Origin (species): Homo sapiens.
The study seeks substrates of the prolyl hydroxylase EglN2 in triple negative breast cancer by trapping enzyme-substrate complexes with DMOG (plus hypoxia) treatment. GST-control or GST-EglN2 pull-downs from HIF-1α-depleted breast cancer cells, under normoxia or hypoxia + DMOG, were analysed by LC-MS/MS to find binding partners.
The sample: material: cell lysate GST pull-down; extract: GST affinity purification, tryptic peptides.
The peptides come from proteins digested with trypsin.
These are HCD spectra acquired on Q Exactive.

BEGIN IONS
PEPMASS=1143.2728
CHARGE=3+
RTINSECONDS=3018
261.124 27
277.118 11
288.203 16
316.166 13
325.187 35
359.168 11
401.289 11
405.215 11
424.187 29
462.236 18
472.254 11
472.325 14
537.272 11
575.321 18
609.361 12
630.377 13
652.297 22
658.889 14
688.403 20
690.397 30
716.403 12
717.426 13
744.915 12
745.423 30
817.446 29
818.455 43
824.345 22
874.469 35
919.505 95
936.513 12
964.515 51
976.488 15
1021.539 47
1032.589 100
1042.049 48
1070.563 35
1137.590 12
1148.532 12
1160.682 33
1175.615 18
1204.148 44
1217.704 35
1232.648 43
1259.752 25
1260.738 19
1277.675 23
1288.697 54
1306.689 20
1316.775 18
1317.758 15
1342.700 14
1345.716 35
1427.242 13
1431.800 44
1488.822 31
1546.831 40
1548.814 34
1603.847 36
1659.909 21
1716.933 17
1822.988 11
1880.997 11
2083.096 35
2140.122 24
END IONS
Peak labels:
261.124 internal PY
277.118 internal FE
288.203 y(2)+
316.166 b(2)-NH3+
325.187 internal PNL
401.289 y(3)+
424.187 internal PYY
462.236 b(3)+
472.254 internal FPNL
472.325 y(4)+
537.272 internal LPYY
575.321 b(4)+
630.377 y(11)++
652.297 internal PYYID
690.397 y(6)+
716.403 y(13)++
717.426 a(6)+
745.423 b(6)+
818.455 y(7)+
874.469 b(7)+
919.505 y(8)+
1021.539 b(8)+
1032.589 y(9)+
1042.049 y(18)++
1137.590 parent-NH3+++
1160.682 y(10)+
1204.148 y(21)++
1259.752 y(11)+
1277.675 y(22)++
1345.716 b(11)+
1427.242 y(25)++
1431.800 y(13)+
1546.831 y(14)+
1659.909 y(15)+
1822.988 y(16)+
2083.096 y(18)+
Ranking:
- [+57.0215]-KFELGLEFPNLPYYIDGDVKLTQSMAIIR, probability 0.60
- K[+57.0215]FELGLEFPNLPYYIDGDVKLTQSMAIIR, probability 0.20
- another sequence or form, probability 0.20
Positional isomers that this scan does not fully resolve.